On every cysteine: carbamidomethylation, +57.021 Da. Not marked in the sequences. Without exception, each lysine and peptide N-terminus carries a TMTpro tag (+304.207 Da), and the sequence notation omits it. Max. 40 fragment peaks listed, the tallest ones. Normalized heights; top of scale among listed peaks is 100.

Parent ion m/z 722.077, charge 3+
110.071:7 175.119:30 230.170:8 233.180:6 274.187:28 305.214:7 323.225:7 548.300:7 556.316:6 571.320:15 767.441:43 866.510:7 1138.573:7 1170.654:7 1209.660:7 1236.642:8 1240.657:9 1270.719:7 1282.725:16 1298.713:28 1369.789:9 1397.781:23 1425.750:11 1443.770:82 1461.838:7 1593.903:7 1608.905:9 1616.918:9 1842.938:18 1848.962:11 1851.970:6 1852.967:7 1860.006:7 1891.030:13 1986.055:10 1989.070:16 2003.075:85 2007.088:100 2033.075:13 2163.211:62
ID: NEPLIIKDDEDVR (confidence 90%)
Modifications: only the fixed ones
Elemental formula: C82[13C]14H160N20[15N]4O31
Bond coverage: 3 of 12
Precursor neutral mass: 2163.209 Da
Order not shown by the fragments: N1-E2, P3-D11
Ions assigned:
110.071 7 n/a
175.119 30 y1
230.170 8 n/a
233.180 6 n/a
274.187 28 y2
305.214 7 whole tag
323.225 7 n/a
548.300 7 b2
556.316 6 n/a
571.320 15 n/a
767.441 43 n/a
866.510 7 n/a
1138.573 7 n/a
1170.654 7 n/a
1209.660 7 n/a
1236.642 8 n/a
1240.657 9 n/a
1270.719 7 n/a
1282.725 16 n/a
1298.713 28 n/a
1369.789 9 n/a
1397.781 23 n/a
1425.750 11 n/a
1443.770 82 n/a
1461.838 7 n/a
1593.903 7 n/a
1608.905 9 n/a
1616.918 9 y11
1842.938 18 n/a
1848.962 11 n/a
1851.970 6 n/a
1852.967 7 n/a
1860.006 7 n/a
1891.030 13 b11
1986.055 10 n/a
1989.070 16 n/a
2003.075 85 n/a
2007.088 100 n/a
2033.075 13 n/a
2163.211 62 n/a

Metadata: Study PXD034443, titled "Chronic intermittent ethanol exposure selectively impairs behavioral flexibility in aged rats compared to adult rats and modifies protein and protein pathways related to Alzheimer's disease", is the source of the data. The sample under study is from Rattus norvegicus. Sample conditions: material: hippocampus; time: aged (70 weeks old at start); tmt mix: ethanol gavage and water gavage rats; fraction: 18. Cleaved with trypsin. Measurements were performed with Q Exactive HF as the instrument.